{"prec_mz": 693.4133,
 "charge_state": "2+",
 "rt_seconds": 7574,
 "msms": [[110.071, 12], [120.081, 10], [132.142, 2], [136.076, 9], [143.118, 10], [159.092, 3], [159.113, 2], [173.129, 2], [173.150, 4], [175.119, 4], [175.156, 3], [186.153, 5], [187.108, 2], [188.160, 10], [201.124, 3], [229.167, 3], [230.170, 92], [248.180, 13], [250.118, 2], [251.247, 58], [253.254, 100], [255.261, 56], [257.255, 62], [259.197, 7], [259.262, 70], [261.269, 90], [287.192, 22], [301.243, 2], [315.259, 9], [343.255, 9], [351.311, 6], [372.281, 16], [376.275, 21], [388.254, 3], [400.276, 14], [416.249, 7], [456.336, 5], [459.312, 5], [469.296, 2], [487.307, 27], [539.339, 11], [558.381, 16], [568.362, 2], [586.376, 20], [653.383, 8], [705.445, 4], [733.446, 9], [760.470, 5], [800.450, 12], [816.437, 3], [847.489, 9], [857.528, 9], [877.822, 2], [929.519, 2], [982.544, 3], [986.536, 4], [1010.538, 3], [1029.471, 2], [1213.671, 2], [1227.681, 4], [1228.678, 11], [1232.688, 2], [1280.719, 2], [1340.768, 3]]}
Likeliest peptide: [TMT6plex]-GLSVFNYK[TMT6plex], confident, 99%
Formula: C60[13C]8H106N12[15N]2O16 | Mass error: +0.0 ppm | Matched intensity: 34% | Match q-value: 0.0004
What each peak is:
m/z 376.275: y(1)
m/z 539.339: y(2)
m/z 653.383: y(3)
m/z 800.450: y(4)
m/z 287.192: b(1)
m/z 400.276: b(2)
m/z 487.307: b(3)
m/z 586.376: b(4)
m/z 733.446: b(5)
m/z 847.489: b(6)
m/z 469.296: b(3)-H2O
m/z 568.362: b(4)-H2O
m/z 259.197: a(1)
m/z 372.281: a(2)
m/z 459.312: a(3)
m/z 558.381: a(4)
m/z 705.445: a(5)
m/z 120.081: immonium F
m/z 136.076: immonium Y
m/z 230.170: intact tag

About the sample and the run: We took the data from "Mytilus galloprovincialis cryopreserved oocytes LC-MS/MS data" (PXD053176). The sample was sourced from Mytilus galloprovincialis. The sample: material: oocytes; multiplexed conditions: seawater control, DMSO 1.5 M, ethylene glycol 1.5 M, each cryoprotectant with flash freezing or monitored slow freezing; fraction: 8. Proteolysis was carried out with trypsin. The data come from LTQ Orbitrap Elite.